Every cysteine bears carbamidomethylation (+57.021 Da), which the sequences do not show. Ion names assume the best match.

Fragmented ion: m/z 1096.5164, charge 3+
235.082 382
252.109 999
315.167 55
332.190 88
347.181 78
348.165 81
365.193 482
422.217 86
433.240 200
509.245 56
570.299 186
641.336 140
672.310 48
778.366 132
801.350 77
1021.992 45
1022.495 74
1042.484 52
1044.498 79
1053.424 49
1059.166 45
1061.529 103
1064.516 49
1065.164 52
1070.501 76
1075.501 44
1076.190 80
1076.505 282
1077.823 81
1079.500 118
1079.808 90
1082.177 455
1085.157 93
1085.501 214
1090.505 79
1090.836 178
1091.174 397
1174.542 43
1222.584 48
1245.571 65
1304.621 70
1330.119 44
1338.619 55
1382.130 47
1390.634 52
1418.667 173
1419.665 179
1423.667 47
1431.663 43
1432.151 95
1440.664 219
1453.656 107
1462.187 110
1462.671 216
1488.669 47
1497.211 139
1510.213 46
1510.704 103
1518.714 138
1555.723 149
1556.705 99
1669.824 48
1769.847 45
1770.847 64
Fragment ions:
252.11 → b2
365.19 → b3
1091.17 → prec-NH3(3+) 13C
235.08 → b2-NH3
433.24 → y4
570.30 → y5
1419.67 → y13 13C
1090.84 → prec-NH3(3+)
1418.67 → y13
1555.72 → y14
641.34 → y6
1518.71 → y26(2+)
778.37 → y14(2+)
1462.19 → y25(2+)
1453.66 → y25-NH3(2+)
1061.53 → y10
1510.70 → y26-NH3(2+) 13C
332.19 → y3
422.22 → b4
348.17 → b3-NH3
1090.51 → prec-H2O(3+)
1044.50 → y10-NH3
347.18 → b3-H2O
801.35 → b7
1022.50 → y18(2+) 13C
1304.62 → y12
1245.57 → b10
1770.85 → y16 13C
509.25 → b5
315.17 → y3-NH3
672.31 → b6
1510.21 → y26-NH3(2+)
1769.85 → y16
1021.99 → y18(2+)
Sequence: NHLGSYECK[Carbamyl]LCLTLHNNEGSYLAHTQGK
Assignment confidence: almost certain
Molecular formula: C139H215N43O46S2 | Monoisotopic mass: 3286.5248 Da | Species: Homo sapiens | Precursor neutral mass: 3286.527 Da

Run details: The sample is from Homo sapiens. Sample conditions: strain: LoVo. The sample was digested using trypsin. The data were collected using HCD fragmentation.